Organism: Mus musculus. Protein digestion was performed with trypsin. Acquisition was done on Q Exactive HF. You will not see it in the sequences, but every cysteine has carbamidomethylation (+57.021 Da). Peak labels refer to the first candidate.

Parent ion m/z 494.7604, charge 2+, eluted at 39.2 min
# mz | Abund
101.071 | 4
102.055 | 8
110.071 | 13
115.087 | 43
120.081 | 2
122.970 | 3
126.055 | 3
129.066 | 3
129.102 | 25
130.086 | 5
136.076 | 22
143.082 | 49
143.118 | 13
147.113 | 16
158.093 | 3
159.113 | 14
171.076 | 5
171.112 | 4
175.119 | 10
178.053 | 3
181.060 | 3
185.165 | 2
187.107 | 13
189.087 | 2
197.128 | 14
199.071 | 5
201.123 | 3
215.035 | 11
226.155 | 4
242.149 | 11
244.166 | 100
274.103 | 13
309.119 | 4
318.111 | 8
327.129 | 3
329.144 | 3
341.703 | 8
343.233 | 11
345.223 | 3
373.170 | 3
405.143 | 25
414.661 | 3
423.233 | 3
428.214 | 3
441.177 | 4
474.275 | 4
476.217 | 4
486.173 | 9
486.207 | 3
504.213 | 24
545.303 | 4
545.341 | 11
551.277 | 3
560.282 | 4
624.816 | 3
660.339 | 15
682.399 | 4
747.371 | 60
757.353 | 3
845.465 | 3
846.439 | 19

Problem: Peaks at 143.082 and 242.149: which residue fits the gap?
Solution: They sit 99.067 apart, and that matches valine (V) (residue mass 99.068).

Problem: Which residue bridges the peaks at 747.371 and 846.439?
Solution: The spacing of 99.068 matches valine (V), whose residue mass is 99.068.

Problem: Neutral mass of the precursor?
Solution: That works out to 987.506 Da: (m/z − 1.00728) × 2.

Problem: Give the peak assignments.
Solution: 115.087 (a2) | 129.102 (y1-H2O) | 130.086 (y1-NH3) | 143.082 (b2) | 143.118 (int(AV-CO)) | 147.113 (y1) | 159.113 (int(VS-CO)) | 171.112 (int(AV)) | 187.107 (int(VS)) | 197.128 (int(VP)) | 226.155 (y2-H2O) | 242.149 (b3) | 244.166 (y2) | 274.103 (int(SDA)) | 318.111 (int(DAM)) | 343.233 (y3) | 373.170 (int(AVSD)) | 405.143 (int(SDAM)) | 474.275 (y4) | 660.339 (y6) | 747.371 (y7) | 846.439 (y8)

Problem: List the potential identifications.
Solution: {"AAVSDAMVPK": "99%"}

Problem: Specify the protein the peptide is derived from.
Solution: Ankycorbin (Rai14, Q9EP71), residues 776 to 785.